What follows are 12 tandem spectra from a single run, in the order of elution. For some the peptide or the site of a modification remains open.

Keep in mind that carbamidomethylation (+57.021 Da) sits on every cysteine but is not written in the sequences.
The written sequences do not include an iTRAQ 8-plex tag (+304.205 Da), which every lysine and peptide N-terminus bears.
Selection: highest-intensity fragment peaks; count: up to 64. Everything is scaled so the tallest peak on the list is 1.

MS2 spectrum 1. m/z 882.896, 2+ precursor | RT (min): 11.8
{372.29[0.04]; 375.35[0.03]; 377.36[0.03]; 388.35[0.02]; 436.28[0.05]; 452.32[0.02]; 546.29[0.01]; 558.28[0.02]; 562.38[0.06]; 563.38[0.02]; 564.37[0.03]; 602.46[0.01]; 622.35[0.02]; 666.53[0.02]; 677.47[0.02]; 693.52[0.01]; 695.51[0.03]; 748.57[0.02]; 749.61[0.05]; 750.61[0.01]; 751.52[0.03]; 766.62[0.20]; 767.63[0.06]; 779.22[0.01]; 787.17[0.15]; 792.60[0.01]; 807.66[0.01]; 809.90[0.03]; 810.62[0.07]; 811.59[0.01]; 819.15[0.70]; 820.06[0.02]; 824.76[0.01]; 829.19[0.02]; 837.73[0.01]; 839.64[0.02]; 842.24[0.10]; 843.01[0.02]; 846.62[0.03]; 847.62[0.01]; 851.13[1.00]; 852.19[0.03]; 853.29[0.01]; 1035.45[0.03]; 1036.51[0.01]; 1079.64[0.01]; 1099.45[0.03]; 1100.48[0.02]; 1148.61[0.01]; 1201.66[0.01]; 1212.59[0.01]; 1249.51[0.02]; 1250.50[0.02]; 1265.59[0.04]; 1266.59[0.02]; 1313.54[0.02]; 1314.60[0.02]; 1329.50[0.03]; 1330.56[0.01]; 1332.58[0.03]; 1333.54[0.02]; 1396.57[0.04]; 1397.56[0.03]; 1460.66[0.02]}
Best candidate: M[+15.9949]TISNMEADM[+31.9898]NR (0.30)
Ion assignments: y9 (1099.45) | y9 isotope (1100.48)

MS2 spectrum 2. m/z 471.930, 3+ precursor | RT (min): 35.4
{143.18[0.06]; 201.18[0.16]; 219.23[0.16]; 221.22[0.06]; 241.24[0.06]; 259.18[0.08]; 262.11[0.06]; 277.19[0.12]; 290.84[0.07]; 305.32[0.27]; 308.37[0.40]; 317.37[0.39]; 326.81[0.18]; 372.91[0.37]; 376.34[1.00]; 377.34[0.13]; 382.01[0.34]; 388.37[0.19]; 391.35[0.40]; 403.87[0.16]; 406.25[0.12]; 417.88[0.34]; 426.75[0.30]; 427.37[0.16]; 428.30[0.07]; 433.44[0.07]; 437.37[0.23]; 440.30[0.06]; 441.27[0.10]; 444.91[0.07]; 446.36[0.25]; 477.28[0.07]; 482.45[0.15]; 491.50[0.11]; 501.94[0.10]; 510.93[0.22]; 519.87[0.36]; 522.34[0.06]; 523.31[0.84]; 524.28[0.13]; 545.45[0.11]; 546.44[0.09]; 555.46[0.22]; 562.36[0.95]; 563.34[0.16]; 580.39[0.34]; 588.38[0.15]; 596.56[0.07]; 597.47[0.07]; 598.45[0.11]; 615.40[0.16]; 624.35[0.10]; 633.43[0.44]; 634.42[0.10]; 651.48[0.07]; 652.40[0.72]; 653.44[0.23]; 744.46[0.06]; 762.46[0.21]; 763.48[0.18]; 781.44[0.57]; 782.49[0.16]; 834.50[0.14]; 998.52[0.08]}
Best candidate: none found

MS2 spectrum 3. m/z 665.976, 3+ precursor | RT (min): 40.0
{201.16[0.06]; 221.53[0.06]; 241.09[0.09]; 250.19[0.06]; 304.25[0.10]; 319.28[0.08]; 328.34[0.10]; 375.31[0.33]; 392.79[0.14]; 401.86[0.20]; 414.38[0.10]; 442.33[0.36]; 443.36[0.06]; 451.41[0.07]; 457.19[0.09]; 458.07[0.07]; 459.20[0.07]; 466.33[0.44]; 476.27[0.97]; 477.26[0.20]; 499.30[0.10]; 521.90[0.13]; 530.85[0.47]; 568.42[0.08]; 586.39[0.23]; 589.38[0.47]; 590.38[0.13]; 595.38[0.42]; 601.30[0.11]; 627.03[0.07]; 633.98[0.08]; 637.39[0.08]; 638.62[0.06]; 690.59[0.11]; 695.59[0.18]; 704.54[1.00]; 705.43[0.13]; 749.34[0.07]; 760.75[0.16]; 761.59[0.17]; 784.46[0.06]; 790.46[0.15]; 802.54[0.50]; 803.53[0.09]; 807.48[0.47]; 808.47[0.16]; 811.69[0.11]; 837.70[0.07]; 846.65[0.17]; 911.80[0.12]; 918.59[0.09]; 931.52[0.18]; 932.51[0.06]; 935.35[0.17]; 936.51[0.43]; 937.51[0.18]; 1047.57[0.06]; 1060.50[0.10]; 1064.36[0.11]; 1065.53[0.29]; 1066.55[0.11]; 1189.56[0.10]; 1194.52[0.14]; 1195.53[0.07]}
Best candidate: HGSSEEEEW[+31.9898]LTAER (0.90)
Elemental formula: C76[13C]7H126N23[15N]O33
Ion assignments: b2 2+ (250.19) | y2 (304.25) | y3 (375.31) | b5 2+ (401.86) | a1 (414.38) | b1 (442.33) | b1 isotope (443.36) | y4-NH3 (459.20) | b6 2+ (466.33) | y4 (476.27) | y4 isotope (477.26) | b2 (499.30) | b7-H2O 2+ (521.90) | b7 2+ (530.85) | b3-H2O (568.42) | b3 (586.39) | y5 (589.38) | y5 isotope (590.38) | b8 2+ (595.38) | b9-H2O 2+ (695.59) | b9 2+ (704.54) | y12 2+ (749.34) | b5-H2O (784.46) | y6-NH3 (790.46) | b5 (802.54) | b5 isotope (803.53) | y6 (807.48) | y6 isotope (808.47) | b11 2+ (811.69) | b13 2+ (911.80) | b6 (931.52) | b6 isotope (932.51) | y7 (936.51) | y7 isotope (937.51) | y8-H2O (1047.57) | b7 (1060.50) | y8 (1065.53) | y8 isotope (1066.55) | b8 (1189.56) | y9 (1194.52) | y9 isotope (1195.53)

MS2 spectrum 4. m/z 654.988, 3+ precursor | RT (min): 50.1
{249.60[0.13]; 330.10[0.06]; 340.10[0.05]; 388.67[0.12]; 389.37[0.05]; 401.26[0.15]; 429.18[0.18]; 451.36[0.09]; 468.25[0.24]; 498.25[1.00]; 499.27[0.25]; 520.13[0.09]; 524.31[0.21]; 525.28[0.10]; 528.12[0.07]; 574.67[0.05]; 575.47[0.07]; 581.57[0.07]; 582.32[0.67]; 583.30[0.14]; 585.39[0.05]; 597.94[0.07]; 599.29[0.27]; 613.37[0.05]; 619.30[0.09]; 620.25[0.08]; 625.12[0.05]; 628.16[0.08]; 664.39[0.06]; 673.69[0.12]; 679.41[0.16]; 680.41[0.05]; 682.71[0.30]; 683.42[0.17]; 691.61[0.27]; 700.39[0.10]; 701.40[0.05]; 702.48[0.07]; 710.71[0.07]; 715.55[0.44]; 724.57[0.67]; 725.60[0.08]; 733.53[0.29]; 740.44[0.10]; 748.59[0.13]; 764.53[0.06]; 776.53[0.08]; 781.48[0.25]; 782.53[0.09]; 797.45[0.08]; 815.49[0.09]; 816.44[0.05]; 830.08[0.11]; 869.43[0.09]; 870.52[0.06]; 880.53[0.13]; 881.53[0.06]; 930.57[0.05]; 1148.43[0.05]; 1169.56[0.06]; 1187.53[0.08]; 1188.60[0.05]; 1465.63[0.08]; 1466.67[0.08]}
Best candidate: YGGPPPGW[+31.9898]DTTPPER (0.90)
Elemental formula: C81[13C]7H127N22[15N]O28
Ion assignments: y4 2+ (249.60) | b5 2+ (388.67) | y3 (401.26) | b1 (468.25) | y4 (498.25) | y4 isotope (499.27) | b3 (582.32) | b3 isotope (583.30) | y10-H2O 2+ (585.39) | y5 (599.29) | b4 (679.41) | b4 isotope (680.41) | b10 2+ (682.71) | y12 2+ (691.61) | y6 (700.39) | y6 isotope (701.40) | b11-H2O 2+ (724.57) | b11 2+ (733.53) | y14 2+ (748.59) | b5 (776.53) | y7 (815.49) | y7 isotope (816.44) | b7 (930.57) | b8 (1148.43) | y10-H2O (1169.56) | y10 (1187.53) | y10 isotope (1188.60) | b11 (1465.63) | b11 isotope (1466.67)

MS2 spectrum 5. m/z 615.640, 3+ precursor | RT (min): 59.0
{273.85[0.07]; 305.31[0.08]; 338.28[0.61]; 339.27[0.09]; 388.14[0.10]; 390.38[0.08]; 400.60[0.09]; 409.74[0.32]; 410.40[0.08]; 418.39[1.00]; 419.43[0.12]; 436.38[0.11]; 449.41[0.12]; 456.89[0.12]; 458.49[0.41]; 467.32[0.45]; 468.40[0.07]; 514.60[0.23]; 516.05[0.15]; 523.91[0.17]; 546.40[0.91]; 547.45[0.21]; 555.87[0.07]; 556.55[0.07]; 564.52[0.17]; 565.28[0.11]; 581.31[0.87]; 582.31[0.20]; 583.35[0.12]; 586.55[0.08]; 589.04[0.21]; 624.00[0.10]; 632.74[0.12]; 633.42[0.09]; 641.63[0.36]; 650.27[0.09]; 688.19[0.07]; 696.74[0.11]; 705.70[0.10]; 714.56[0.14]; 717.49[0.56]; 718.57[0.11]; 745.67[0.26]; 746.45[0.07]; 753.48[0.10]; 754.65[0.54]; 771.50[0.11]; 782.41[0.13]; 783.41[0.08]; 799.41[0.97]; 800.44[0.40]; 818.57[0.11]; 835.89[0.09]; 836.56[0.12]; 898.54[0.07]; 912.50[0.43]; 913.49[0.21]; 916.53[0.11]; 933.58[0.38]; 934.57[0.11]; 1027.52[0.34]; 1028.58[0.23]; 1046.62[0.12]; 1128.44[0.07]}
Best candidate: LQGNTDLW[+31.9898]NEYR (0.90)
Elemental formula: C73[13C]7H121N22[15N]O27
Ion assignments: b2 2+ (273.85) | y2 (338.28) | a1 (390.38) | b1 (418.39) | b1 isotope (419.43) | y6 2+ (456.89) | b6-H2O 2+ (458.49) | y3 (467.32) | y3 isotope (468.40) | y7 2+ (514.60) | b7 2+ (523.91) | b2 (546.40) | b2 isotope (547.45) | y8-H2O 2+ (555.87) | y4 (581.31) | y4 isotope (582.31) | b3-NH3 (586.55) | b8-H2O 2+ (624.00) | y10 2+ (650.27) | y11 2+ (714.56) | b4 (717.49) | b4 isotope (718.57) | b10-H2O 2+ (745.67) | b10 2+ (754.65) | y5-NH3 (782.41) | y5-NH3 isotope (783.41) | y5 (799.41) | y5 isotope (800.44) | b5 (818.57) | b11 2+ (835.89) | y6 (912.50) | y6 isotope (913.49) | b6 (933.58) | b6 isotope (934.57) | y7 (1027.52) | y7 isotope (1028.58) | b7 (1046.62) | y8 (1128.44)

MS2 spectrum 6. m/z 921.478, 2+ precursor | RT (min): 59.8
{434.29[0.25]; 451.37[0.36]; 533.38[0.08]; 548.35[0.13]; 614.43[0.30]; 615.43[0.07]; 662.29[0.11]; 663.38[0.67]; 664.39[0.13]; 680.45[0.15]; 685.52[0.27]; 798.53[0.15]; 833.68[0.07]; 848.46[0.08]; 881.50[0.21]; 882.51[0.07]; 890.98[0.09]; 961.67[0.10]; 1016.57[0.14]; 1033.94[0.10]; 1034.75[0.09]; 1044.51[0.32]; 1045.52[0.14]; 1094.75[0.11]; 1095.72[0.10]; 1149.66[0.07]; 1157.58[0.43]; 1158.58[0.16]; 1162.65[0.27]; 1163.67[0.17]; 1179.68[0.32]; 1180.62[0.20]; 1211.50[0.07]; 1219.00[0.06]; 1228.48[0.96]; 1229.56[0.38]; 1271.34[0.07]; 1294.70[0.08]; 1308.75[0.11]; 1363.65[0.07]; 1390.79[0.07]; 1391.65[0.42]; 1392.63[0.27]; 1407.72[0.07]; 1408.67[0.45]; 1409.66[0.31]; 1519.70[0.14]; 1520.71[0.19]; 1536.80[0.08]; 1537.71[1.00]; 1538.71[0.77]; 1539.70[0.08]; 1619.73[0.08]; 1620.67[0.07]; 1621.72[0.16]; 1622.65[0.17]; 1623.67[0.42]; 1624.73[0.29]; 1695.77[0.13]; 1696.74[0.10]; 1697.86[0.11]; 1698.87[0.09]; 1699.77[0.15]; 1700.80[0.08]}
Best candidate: ENDW[+31.9898]YLAYK (0.90)
Elemental formula: C71[13C]14H124N18[15N]2O25
Ion assignments: b1 (434.29) | y1 (451.37) | b2 (548.35) | y2 (614.43) | y2 isotope (615.43) | b3 (663.38) | b3 isotope (664.39) | y3 (685.52) | y4 (798.53) | b4 (881.50) | b4 isotope (882.51) | y5 (961.67) | b5 (1044.51) | b5 isotope (1045.52) | b6 (1157.58) | b6 isotope (1158.58) | y6-NH3 (1162.65) | y6-NH3 isotope (1163.67) | y6 (1179.68) | y6 isotope (1180.62) | b7-NH3 (1211.50) | b7 (1228.48) | b7 isotope (1229.56) | y7 (1294.70) | a8 (1363.65) | y8-H2O (1390.79) | b8 (1391.65) | b8 isotope (1392.63) | y8 (1408.67) | y8 isotope (1409.66)

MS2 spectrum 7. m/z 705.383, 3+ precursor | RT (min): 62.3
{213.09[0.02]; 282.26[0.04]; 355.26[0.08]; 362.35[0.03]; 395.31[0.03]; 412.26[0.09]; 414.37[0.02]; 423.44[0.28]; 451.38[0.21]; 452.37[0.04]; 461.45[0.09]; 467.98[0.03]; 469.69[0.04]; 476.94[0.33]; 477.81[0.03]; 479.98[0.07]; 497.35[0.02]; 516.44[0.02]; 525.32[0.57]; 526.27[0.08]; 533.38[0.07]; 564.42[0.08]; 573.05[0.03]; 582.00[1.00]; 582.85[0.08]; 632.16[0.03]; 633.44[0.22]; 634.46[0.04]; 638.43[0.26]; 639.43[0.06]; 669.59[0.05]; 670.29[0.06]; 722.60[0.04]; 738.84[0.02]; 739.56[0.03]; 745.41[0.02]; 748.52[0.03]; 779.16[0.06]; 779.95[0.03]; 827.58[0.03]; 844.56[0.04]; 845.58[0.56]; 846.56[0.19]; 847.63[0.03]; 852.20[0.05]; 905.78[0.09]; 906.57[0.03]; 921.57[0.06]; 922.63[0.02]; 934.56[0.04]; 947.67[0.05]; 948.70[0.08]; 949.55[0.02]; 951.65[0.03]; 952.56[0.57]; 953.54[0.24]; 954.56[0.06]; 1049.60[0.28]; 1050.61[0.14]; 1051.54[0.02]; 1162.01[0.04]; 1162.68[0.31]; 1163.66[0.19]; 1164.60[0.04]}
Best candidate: GYLGPEQLP[+15.9949]DCLK (0.75)
Ion assignments: b1 (362.35) | y1 (451.38) | b6 2+ (461.45) | y5 2+ (476.94) | a2 (497.35) | b2 or b7 2+ (525.32) | y6 2+ (533.38) | y2 (564.42) | b8 2+ (582.00) | b3 (638.43) | b3 isotope (639.43) | b6 (921.57) | b6 isotope (922.63) | y5-H2O (934.56) | y5 (952.56) | y5 isotope (953.54) | b7 (1049.60) | b7 isotope (1050.61) | b8 (1162.68) | b8 isotope (1163.66)

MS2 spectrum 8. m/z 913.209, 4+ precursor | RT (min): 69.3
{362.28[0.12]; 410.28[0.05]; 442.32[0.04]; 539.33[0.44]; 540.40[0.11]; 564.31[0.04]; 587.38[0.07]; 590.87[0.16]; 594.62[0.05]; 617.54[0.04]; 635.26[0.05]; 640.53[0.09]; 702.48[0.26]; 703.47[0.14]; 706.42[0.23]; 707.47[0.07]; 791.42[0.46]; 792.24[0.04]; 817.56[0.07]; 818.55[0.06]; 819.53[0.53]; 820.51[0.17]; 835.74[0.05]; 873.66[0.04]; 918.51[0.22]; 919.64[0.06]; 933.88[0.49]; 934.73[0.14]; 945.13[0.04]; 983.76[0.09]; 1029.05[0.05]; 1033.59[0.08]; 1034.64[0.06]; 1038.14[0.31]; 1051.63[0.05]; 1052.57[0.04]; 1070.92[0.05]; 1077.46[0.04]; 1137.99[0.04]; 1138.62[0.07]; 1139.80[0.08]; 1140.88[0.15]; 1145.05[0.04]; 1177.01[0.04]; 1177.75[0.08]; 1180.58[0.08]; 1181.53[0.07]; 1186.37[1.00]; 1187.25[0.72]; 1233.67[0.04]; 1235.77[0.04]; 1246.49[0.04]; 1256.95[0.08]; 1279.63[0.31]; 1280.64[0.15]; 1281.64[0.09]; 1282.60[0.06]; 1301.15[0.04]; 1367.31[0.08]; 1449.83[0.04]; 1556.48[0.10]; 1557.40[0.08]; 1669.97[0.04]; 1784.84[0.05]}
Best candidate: SGDAAIVEM[+15.9949]VPGKPMCVESFSQYPPLGR with an M+3 precursor (0.40); else SGDAAIVEM[+15.9949]VPGKPMCVESFSQ[+0.9840]YPPLGR with an M+2 precursor (0.30); else SGDAAIVEMVP[+15.9949]GKPMCVESFSQYPPLGR with an M+3 precursor (0.10); else SGDAAIVEMVPGKPM[+15.9949]CVESFSQYPPLGR with an M+3 precursor (0.05)
Ion assignments, assuming the first: b6 2+ (410.28) | y4 (442.32) | y5 (539.33) | y5 isotope (540.40) | b3 (564.31) | b4 (635.26) | y6 (702.48) | y6 isotope (703.47) | b5 (706.42) | b5 isotope (707.47) | b6 (819.53) | b6 isotope (820.51) | b7 (918.51) | b7 isotope (919.64) | y18 2+ (1177.75) | y11 (1280.64) | y11 isotope (1281.64) | y20 2+ (1301.15)

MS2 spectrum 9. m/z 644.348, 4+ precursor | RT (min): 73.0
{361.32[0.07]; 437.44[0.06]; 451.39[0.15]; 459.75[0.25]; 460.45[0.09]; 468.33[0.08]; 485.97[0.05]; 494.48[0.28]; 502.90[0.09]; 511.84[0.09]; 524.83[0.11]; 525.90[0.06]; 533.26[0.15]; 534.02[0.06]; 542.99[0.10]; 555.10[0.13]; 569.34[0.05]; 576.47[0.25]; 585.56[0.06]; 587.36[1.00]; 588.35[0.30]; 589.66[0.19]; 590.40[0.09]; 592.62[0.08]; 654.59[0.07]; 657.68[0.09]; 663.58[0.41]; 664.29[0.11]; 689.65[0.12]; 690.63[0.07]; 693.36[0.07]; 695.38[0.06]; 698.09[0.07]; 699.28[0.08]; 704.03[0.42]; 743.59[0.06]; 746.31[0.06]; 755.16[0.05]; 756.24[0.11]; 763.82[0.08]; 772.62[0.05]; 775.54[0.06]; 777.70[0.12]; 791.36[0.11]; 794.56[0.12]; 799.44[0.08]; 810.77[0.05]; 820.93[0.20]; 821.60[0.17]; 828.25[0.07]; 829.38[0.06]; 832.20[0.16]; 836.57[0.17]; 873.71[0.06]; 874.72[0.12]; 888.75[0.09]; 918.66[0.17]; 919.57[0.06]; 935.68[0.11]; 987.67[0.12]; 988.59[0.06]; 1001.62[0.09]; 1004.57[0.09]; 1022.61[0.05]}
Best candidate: unknown

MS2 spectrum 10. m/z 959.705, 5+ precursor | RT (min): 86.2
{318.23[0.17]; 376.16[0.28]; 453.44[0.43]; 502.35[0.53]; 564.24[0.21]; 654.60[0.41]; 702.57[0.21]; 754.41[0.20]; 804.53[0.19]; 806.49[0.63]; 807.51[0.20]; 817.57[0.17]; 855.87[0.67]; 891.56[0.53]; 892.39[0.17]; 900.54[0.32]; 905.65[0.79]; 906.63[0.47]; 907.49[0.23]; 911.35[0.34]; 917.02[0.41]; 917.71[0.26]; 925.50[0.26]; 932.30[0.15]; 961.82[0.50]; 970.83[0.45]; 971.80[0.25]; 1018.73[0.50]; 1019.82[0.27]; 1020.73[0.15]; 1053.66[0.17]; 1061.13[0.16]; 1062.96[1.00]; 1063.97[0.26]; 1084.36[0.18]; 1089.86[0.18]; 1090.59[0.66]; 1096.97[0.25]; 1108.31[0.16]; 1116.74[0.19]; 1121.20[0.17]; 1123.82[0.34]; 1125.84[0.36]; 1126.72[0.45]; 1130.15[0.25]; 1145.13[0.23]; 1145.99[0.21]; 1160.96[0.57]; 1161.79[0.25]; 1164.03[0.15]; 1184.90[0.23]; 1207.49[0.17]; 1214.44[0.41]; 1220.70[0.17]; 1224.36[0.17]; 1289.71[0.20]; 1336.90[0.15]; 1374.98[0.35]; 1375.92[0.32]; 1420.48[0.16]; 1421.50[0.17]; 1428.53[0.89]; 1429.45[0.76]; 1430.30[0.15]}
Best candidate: unassigned

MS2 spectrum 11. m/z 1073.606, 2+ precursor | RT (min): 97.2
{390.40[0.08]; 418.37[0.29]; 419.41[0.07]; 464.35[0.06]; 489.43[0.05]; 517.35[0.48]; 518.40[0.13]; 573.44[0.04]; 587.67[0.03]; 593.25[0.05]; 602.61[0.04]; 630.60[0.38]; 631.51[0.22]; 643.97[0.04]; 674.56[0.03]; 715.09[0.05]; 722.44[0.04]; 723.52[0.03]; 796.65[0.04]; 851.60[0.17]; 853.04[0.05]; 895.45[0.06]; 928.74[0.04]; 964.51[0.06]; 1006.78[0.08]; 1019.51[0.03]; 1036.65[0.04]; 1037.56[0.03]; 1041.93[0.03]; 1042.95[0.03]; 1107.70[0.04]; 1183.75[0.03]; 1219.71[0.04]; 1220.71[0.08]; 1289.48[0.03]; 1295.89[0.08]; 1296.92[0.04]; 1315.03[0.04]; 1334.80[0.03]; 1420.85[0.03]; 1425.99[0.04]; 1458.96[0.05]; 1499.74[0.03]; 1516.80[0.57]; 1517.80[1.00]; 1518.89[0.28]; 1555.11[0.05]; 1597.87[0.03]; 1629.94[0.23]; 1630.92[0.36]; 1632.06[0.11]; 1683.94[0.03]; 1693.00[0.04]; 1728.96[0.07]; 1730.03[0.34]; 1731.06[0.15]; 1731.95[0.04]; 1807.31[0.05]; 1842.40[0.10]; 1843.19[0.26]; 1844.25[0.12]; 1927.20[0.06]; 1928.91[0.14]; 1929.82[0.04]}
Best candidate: LVLPSLLAALEEESW[+15.9949]R (0.70)
Ion assignments: a1 (390.40) | b1 (418.37) | b1 isotope (419.41) | y3 (464.35) | a2 (489.43) | b2 (517.35) | b2 isotope (518.40) | y4 (593.25) | a3 (602.61) | b3 (630.60) | y5 (722.44) | b5-H2O (796.65) | y6 (851.60) | y7 (964.51) | y10 (1219.71) | b10 (1295.89) | b10 isotope (1296.92) | y13-NH3 (1499.74) | y13 (1516.80) | y14 (1629.94) | y15 (1728.96)

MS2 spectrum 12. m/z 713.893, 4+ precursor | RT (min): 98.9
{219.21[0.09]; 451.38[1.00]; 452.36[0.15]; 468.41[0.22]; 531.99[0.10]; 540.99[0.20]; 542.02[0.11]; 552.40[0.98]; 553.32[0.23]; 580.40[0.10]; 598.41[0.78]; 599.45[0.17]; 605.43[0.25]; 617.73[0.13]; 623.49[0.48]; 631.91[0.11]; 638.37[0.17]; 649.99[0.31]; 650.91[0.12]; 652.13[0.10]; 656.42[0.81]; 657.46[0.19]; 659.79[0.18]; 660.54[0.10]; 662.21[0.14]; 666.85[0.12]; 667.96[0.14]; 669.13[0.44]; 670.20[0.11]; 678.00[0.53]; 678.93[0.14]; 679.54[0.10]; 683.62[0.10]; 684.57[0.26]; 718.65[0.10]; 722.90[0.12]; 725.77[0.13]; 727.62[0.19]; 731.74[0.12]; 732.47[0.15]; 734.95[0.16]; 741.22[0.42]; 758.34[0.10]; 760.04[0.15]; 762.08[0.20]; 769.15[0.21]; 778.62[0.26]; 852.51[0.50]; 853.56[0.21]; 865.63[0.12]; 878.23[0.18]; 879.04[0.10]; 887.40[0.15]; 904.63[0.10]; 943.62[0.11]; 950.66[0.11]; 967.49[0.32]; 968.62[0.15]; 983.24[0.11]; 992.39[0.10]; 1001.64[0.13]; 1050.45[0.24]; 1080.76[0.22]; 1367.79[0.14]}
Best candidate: YSTPVDIW[+31.9898]SIGTIFAELATK (0.85)
Elemental formula: C118[13C]14H206N28[15N]2O39
Ion assignments: y1 (451.38) | y1 isotope (452.36) | b1 (468.41) | y2 (552.40) | y2 isotope (553.32) | y3-H2O (605.43) | y3 (623.49) | b3-H2O (638.37) | b3 (656.42) | b3 isotope (657.46) | y10-H2O 2+ (669.13) | y10 2+ (678.00) | b10-H2O 2+ (741.22) | b11 2+ (778.62) | b5 (852.51) | b5 isotope (853.56) | y5 (865.63) | y13-H2O 2+ (878.23) | y14 2+ (943.62) | b6 (967.49) | b6 isotope (968.62) | b7 (1080.76) | b9-H2O (1367.79)

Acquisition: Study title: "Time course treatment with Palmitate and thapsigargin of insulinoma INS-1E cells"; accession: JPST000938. Species sampled: Rattus rattus. Conditions of this sample: material: INS-1E insulinoma cells; strain: INS-1E. Protease for the digest: trypsin. Instrument and fragmentation method: LTQ Orbitrap Velos, CID. Fragment m/z values are accurate only to about 0.5.